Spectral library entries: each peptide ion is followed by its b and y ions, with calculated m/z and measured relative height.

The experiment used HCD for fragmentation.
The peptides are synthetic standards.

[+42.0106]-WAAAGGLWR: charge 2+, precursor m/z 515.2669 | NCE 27
x 175.12 relInt 90 ion y1
x 300.13 relInt 899 ion b2
x 330.18 relInt 40 ion y6^2
x 361.20 relInt 90 ion y2
x 365.70 relInt 30 ion y7^2
x 371.17 relInt 709 ion b3
x 401.22 relInt 150 ion y8^2
x 442.21 relInt 190 ion b4
x 474.28 relInt 40 ion y3
x 499.23 relInt 40 ion b5
x 531.30 relInt 200 ion y4
x 556.25 relInt 50 ion b6
x 588.33 relInt 999 ion y5
x 659.36 relInt 909 ion y6
x 730.40 relInt 689 ion y7
x 801.44 relInt 649 ion y8

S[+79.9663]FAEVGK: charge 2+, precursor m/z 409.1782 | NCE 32
x 147.11 relInt 180 ion y1
x 204.13 relInt 579 ion y2
x 303.20 relInt 509 ion y3
x 315.07 relInt 20 ion b2
x 325.68 relInt 10 ion y6^2
x 386.11 relInt 20 ion b3
x 432.25 relInt 310 ion y4
x 503.28 relInt 999 ion y5
x 650.35 relInt 180 ion y6

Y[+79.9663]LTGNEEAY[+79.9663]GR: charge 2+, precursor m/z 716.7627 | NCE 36
x 175.12 relInt 959 ion y1
x 232.14 relInt 400 ion y2
x 357.12 relInt 330 ion b2
x 458.17 relInt 370 ion b3
x 475.17 relInt 480 ion y3
x 546.21 relInt 939 ion y4
x 675.25 relInt 529 ion y5
x 804.29 relInt 300 ion y6
x 918.34 relInt 330 ion y7
x 975.36 relInt 999 ion y8
x 1076.40 relInt 879 ion y9

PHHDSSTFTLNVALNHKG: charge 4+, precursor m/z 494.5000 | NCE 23
x 163.07 relInt 61 ion b4^3
x 204.13 relInt 61 ion y2
x 235.12 relInt 61 ion b2
x 244.11 relInt 224 ion b4^2
x 284.66 relInt 102 ion y5^2
x 287.62 relInt 367 ion b5^2
x 320.18 relInt 163 ion y6^2
x 331.14 relInt 163 ion b6^2
x 341.19 relInt 82 ion y3
x 356.20 relInt 61 ion y10^3
x 369.72 relInt 102 ion y7^2
x 372.18 relInt 61 ion b3
x 381.66 relInt 204 ion b7^2
x 405.23 relInt 184 ion y11^3
x 413.19 relInt 61 ion b11^3
x 426.74 relInt 204 ion y8^2
x 438.91 relInt 61 ion y12^3
x 455.20 relInt 82 ion b8^2
x 455.24 relInt 184 ion y4
x 469.89 relInt 41 ion b13^3
x 483.28 relInt 245 ion y9^2
x 487.20 relInt 61 ion b4
x 505.72 relInt 591 ion b9^2
x 533.80 relInt 591 ion y10^2
x 562.26 relInt 265 ion b10^2
x 568.32 relInt 571 ion y5
x 574.24 relInt 61 ion b5
x 607.34 relInt 591 ion y11^2
x 619.28 relInt 999 ion b11^2
x 626.65 relInt 102 ion y17^3
x 639.36 relInt 795 ion y6
x 657.86 relInt 285 ion y12^2
x 661.27 relInt 82 ion b6
x 668.82 relInt 184 ion b12^2
x 701.38 relInt 184 ion y13^2
x 704.34 relInt 61 ion b13^2
x 738.43 relInt 204 ion y7
x 744.89 relInt 102 ion y14^2
x 762.32 relInt 102 ion b7
x 852.47 relInt 163 ion y8
x 909.38 relInt 41 ion b8
x 1010.43 relInt 41 ion b9

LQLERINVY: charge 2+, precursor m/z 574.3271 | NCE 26
x 182.08 relInt 360 ion y1
x 242.15 relInt 490 ion b2
x 281.15 relInt 100 ion y2
x 355.23 relInt 60 ion b3
x 395.19 relInt 20 ion y3
x 434.26 relInt 240 ion b7^2
x 483.79 relInt 190 ion b8^2
x 517.79 relInt 40 ion y8^2
x 640.38 relInt 50 ion b5
x 664.38 relInt 50 ion y5
x 753.46 relInt 80 ion b6
x 793.42 relInt 190 ion y6
x 867.50 relInt 310 ion b7
x 906.50 relInt 999 ion y7
x 966.57 relInt 100 ion b8
x 1034.56 relInt 50 ion y8

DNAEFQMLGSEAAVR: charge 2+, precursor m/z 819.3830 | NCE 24
x 175.12 relInt 210 ion y1
x 230.08 relInt 230 ion b2
x 274.19 relInt 90 ion y2
x 301.11 relInt 320 ion b3
x 345.22 relInt 100 ion y3
x 416.26 relInt 80 ion y4
x 430.16 relInt 360 ion b4
x 545.30 relInt 70 ion y5
x 577.23 relInt 170 ion b5
x 632.34 relInt 140 ion y6
x 689.36 relInt 999 ion y7
x 705.28 relInt 110 ion b6
x 802.44 relInt 529 ion y8
x 836.32 relInt 180 ion b7
x 933.48 relInt 470 ion y9
x 949.41 relInt 100 ion b8
x 1006.43 relInt 50 ion b9
x 1061.54 relInt 529 ion y10
x 1208.61 relInt 500 ion y11
x 1337.65 relInt 190 ion y12

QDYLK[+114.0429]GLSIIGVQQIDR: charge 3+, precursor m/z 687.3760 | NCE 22
x 175.12 relInt 50 ion y1
x 244.09 relInt 30 ion b2
x 290.15 relInt 70 ion y2
x 330.18 relInt 70 ion y5^2
x 379.71 relInt 40 ion y6^2
x 403.23 relInt 60 ion y3
x 407.16 relInt 50 ion b3
x 408.22 relInt 60 ion y7^2
x 464.76 relInt 240 ion y8^2
x 466.75 relInt 30 ion b7^2
x 510.26 relInt 60 ion b8^2
x 520.24 relInt 80 ion b4
x 521.31 relInt 40 ion y9^2
x 531.29 relInt 140 ion y4
x 564.82 relInt 40 ion y10^2
x 566.80 relInt 150 ion b9^2
x 623.35 relInt 160 ion b10^2
x 651.86 relInt 50 ion b11^2
x 659.35 relInt 370 ion y5
x 701.39 relInt 60 ion b12^2
x 758.42 relInt 210 ion y6
x 762.38 relInt 50 ion b5
x 765.42 relInt 50 ion b13^2
x 770.94 relInt 30 ion y13^2
x 815.44 relInt 999 ion y7
x 827.49 relInt 40 ion y14^2
x 829.45 relInt 40 ion b14^2
x 885.99 relInt 30 ion b15^2
x 909.02 relInt 50 ion y15^2
x 928.52 relInt 310 ion y8
x 932.48 relInt 60 ion b7
x 943.50 relInt 30 ion b16^2
x 1019.52 relInt 70 ion b8
x 1128.64 relInt 60 ion y10
x 1132.60 relInt 110 ion b9
x 1245.68 relInt 30 ion b10
x 1302.71 relInt 20 ion b11

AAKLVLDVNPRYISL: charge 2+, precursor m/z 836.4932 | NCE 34
x 132.10 relInt 10 ion y1
x 143.08 relInt 60 ion b2
x 219.13 relInt 30 ion y2
x 271.18 relInt 270 ion b3
x 384.26 relInt 999 ion b4
x 483.33 relInt 350 ion b5
x 596.41 relInt 90 ion b6
x 651.38 relInt 30 ion y5
x 670.89 relInt 10 ion b12^2
x 711.44 relInt 40 ion b7
x 748.44 relInt 360 ion y6
x 765.46 relInt 40 ion y13^2
x 810.51 relInt 20 ion b8
x 862.48 relInt 230 ion y7
x 924.55 relInt 20 ion b9
x 961.55 relInt 619 ion y8
x 1076.57 relInt 599 ion y9
x 1189.66 relInt 979 ion y10
x 1288.73 relInt 909 ion y11
x 1401.81 relInt 450 ion y12
x 1529.91 relInt 20 ion y13

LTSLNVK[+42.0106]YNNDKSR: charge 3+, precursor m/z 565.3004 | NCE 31
x 175.12 relInt 60 ion y1
x 215.14 relInt 300 ion b2
x 262.15 relInt 90 ion y2
x 302.17 relInt 20 ion b3
x 367.18 relInt 20 ion y6^2
x 390.25 relInt 180 ion y3
x 448.71 relInt 90 ion y7^2
x 505.27 relInt 30 ion y4
x 533.77 relInt 559 ion y8^2
x 583.30 relInt 340 ion y9^2
x 619.32 relInt 90 ion y5
x 640.32 relInt 799 ion y10^2
x 696.87 relInt 260 ion y11^2
x 733.36 relInt 390 ion y6
x 740.38 relInt 999 ion y12^2
x 790.90 relInt 470 ion y13^2
x 896.42 relInt 809 ion y7
x 1066.53 relInt 749 ion y8
x 1165.60 relInt 220 ion y9
x 1279.64 relInt 140 ion y10
x 1392.72 relInt 20 ion y11

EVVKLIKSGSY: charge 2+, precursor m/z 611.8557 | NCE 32
x 182.08 relInt 829 ion y1
x 229.12 relInt 899 ion b2
x 269.11 relInt 260 ion y2
x 326.13 relInt 40 ion y3
x 328.19 relInt 140 ion b3
x 413.17 relInt 80 ion y4
x 448.27 relInt 430 ion y8^2
x 456.28 relInt 90 ion b4
x 477.80 relInt 30 ion b9^2
x 497.80 relInt 360 ion y9^2
x 521.32 relInt 200 ion b10^2
x 541.26 relInt 839 ion y5
x 547.33 relInt 130 ion y10^2
x 569.37 relInt 330 ion b5
x 654.35 relInt 829 ion y6
x 682.45 relInt 180 ion b6
x 767.43 relInt 999 ion y7
x 810.54 relInt 30 ion b7
x 895.52 relInt 849 ion y8
x 994.59 relInt 380 ion y9
x 1041.63 relInt 20 ion b10

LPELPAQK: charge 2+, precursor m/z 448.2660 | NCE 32
x 147.11 relInt 100 ion y1
x 211.14 relInt 70 ion b2
x 222.13 relInt 20 ion y4^2
x 275.17 relInt 60 ion y2
x 340.19 relInt 210 ion b3
x 346.21 relInt 40 ion y3
x 391.72 relInt 999 ion y7^2
x 443.26 relInt 569 ion y4
x 453.27 relInt 20 ion b4
x 556.35 relInt 310 ion y5
x 685.39 relInt 280 ion y6
x 782.44 relInt 220 ion y7

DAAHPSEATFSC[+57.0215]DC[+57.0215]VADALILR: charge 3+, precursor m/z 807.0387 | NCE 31
x 175.12 relInt 180 ion y1
x 187.07 relInt 80 ion b2
x 288.20 relInt 150 ion y2
x 395.17 relInt 190 ion b4
x 401.29 relInt 170 ion y3
x 514.37 relInt 90 ion y4
x 557.74 relInt 50 ion b11^2
x 585.41 relInt 400 ion y5
x 700.44 relInt 380 ion y6
x 708.29 relInt 60 ion b7
x 770.37 relInt 50 ion y13^2
x 771.47 relInt 999 ion y7
x 779.33 relInt 210 ion b8
x 870.54 relInt 300 ion y8
x 880.38 relInt 280 ion b9
x 1027.45 relInt 170 ion b10
x 1030.57 relInt 210 ion y9
x 1114.48 relInt 140 ion b11
x 1145.60 relInt 240 ion y10
x 1305.63 relInt 80 ion y11
x 1389.54 relInt 80 ion b13
x 1392.66 relInt 70 ion y12
x 1549.57 relInt 50 ion b14

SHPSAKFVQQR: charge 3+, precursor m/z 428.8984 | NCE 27
x 175.12 relInt 20 ion y1
x 225.10 relInt 539 ion b2
x 303.18 relInt 20 ion y2
x 403.24 relInt 20 ion y6^2
x 431.24 relInt 90 ion y3
x 438.76 relInt 40 ion y7^2
x 482.27 relInt 90 ion y8^2
x 530.30 relInt 120 ion y4
x 530.80 relInt 999 ion y9^2
x 608.32 relInt 10 ion b6
x 677.37 relInt 160 ion y5
x 805.47 relInt 40 ion y6
x 876.51 relInt 40 ion y7
x 963.54 relInt 30 ion y8

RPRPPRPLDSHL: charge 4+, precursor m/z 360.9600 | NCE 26
x 132.10 relInt 480 ion y1
x 205.63 relInt 250 ion b3^2
x 254.16 relInt 200 ion b2
x 269.16 relInt 70 ion y2
x 356.19 relInt 100 ion y3
x 362.55 relInt 999 ion b9^3
x 391.56 relInt 460 ion b10^3
x 428.91 relInt 120 ion y11^3
x 437.25 relInt 899 ion b11^3
x 467.76 relInt 150 ion y8^2
x 471.22 relInt 100 ion y4
x 516.29 relInt 160 ion y9^2
x 543.32 relInt 240 ion b9^2
x 586.84 relInt 240 ion b10^2
x 681.36 relInt 60 ion y6